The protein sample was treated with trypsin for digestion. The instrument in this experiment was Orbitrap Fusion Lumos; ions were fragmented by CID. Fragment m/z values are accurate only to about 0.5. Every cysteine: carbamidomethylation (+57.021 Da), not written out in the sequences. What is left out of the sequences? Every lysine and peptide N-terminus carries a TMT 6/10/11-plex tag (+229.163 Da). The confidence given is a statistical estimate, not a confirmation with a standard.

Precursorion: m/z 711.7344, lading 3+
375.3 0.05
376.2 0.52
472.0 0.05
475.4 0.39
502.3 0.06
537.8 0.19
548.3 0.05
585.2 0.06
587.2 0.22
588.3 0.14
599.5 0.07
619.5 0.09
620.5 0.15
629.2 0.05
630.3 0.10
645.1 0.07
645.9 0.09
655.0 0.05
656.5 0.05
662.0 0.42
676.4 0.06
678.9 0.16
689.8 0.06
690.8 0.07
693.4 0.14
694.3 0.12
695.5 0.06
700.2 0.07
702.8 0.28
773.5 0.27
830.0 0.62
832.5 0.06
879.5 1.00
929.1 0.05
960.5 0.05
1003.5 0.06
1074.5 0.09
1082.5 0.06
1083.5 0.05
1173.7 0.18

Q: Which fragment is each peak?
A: y1 (376.2) | y2 (475.4) | b7^2 (537.8) | b8^2 (587.2) | b11^2 (773.5) | b12^2 (830.0) | y5 (832.5) | y6 (960.5) | b6 (1003.5) | b7 (1074.5) | b8 (1173.7)

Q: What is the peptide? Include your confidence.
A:
1) FQQEQLAVQDELVK (confidence 99%)